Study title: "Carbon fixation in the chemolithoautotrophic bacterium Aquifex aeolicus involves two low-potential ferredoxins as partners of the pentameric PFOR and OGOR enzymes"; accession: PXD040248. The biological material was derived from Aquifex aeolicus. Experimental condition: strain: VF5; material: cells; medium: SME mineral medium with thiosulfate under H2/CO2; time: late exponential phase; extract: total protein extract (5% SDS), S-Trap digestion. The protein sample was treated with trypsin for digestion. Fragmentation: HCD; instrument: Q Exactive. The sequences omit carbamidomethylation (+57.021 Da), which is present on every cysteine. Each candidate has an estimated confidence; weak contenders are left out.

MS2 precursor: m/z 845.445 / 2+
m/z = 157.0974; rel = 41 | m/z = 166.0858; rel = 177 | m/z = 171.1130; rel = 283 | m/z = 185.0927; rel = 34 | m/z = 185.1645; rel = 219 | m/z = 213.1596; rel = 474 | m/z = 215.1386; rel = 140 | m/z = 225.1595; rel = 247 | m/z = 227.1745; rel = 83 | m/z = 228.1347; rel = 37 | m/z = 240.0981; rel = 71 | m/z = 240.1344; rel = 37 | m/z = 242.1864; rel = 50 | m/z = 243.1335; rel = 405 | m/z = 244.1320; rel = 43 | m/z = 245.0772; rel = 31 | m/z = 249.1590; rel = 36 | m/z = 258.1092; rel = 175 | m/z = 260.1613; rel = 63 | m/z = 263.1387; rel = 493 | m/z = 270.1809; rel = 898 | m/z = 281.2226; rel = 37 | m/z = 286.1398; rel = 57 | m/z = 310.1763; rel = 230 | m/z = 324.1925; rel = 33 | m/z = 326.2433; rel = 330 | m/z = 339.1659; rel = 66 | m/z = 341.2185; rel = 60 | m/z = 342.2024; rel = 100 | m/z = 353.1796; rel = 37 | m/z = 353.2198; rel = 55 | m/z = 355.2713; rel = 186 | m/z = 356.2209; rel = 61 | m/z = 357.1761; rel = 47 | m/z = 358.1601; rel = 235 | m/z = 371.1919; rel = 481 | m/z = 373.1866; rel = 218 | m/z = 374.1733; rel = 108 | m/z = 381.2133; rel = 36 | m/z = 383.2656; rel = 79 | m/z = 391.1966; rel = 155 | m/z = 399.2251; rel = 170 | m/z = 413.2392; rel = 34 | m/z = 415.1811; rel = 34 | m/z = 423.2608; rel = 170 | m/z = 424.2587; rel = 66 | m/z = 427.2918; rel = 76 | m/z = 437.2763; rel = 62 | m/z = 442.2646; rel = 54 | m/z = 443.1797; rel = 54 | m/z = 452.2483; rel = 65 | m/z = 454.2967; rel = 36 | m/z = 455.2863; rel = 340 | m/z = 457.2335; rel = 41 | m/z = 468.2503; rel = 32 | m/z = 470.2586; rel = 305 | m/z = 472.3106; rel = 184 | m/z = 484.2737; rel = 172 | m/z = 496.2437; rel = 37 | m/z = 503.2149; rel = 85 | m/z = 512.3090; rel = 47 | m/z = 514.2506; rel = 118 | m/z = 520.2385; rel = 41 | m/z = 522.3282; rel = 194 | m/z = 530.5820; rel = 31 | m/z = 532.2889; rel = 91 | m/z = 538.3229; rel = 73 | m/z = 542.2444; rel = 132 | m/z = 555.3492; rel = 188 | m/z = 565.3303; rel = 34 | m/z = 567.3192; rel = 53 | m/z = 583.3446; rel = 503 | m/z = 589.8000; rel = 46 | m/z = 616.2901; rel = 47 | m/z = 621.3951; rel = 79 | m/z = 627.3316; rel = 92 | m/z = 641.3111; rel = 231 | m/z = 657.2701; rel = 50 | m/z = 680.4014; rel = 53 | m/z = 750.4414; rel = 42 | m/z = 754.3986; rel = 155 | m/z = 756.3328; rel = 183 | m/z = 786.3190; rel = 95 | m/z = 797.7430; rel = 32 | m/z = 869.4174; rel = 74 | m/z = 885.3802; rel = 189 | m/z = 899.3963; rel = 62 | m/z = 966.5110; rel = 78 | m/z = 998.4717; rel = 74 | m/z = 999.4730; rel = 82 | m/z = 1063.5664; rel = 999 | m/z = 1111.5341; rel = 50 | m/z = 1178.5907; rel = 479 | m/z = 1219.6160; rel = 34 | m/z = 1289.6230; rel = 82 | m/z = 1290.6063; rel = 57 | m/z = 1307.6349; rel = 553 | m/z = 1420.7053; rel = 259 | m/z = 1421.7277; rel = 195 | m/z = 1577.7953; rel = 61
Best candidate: IGVIEDPSEEVVIYK
Estimated confidence: 0.90
Modifications: none
Theoretical neutral mass: 1688.8873 Da
Share of listed intensity explained: 41%
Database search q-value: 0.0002
From protein: Type IV pilus assembly protein TapB (tapB, O67782)
Protein positions: 473-487
Precursor neutral mass: 1688.875 Da
Residues the ladder does not order: I1-G2, S8-E9, Y14-K15
Ion assignments:
m/z 171.1130: b2
m/z 242.1864: a3
m/z 270.1809: b3
m/z 310.1763: y2
m/z 324.1925: int. VIE-H2O
m/z 342.2024: int. VIE
m/z 355.2713: a4
m/z 358.1601: int. IED
m/z 383.2656: b4
m/z 399.2251: int. GVIE
m/z 423.2608: y3
m/z 443.1797: int. PSEE
m/z 512.3090: b5
m/z 522.3282: y4
m/z 532.2889: y9 2+
m/z 542.2444: int. PSEEV
m/z 589.8000: y10 2+
m/z 621.3951: y5
m/z 627.3316: b6
m/z 641.3111: int. PSEEVV
m/z 750.4414: y6
m/z 966.5110: y8
m/z 1063.5664: y9
m/z 1178.5907: y10
m/z 1289.6230: y11-H2O
m/z 1290.6063: y11-NH3
m/z 1307.6349: y11
m/z 1420.7053: y12